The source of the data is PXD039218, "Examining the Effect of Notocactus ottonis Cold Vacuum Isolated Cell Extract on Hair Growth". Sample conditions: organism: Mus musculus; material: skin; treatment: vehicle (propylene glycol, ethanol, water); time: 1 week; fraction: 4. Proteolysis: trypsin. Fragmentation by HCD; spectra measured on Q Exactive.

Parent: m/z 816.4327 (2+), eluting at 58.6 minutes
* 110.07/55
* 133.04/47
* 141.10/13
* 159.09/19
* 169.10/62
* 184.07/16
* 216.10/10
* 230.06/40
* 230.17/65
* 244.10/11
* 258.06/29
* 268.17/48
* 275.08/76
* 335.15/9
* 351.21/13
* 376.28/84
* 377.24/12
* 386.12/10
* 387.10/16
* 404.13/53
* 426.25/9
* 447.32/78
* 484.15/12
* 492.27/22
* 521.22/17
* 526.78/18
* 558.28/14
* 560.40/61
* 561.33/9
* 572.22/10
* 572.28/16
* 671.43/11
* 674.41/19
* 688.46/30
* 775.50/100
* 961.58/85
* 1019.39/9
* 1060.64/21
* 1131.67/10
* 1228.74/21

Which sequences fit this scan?
C(+57.02)NEPAVWSQLAK(+229.16) (99%)

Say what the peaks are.
133.04  a1
141.10  int. PA-CO
159.09  immonium W
169.10  int. PA
216.10  int. SQ
230.17  intact tag
244.10  int. NE
258.06  b2-NH3
268.17  int. PAV
275.08  b2
376.28  y1
386.12  b3-H2O
387.10  b3-NH3
404.13  b3
447.32  y2
484.15  b4-NH3
560.40  y3
572.22  b5
671.43  y4-NH3
688.46  y4
775.50  y5
961.58  y6
1060.64  y7
1131.67  y8
1228.74  y9

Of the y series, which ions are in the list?
y1, y2, y3, y4, y5, y6, y7, y8 and y9.

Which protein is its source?
Clathrin heavy chain 1 (Cltc, Q68FD5, Mus musculus), residues 1102 to 1113 (other genes whose proteins hold it: 1).

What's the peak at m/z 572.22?
m/z 572.22 = b5; the first 5 residues (CNEPA), charge 1+.

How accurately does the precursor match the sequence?
By calculation the m/z is 816.4243, which means an error of +10.3 ppm.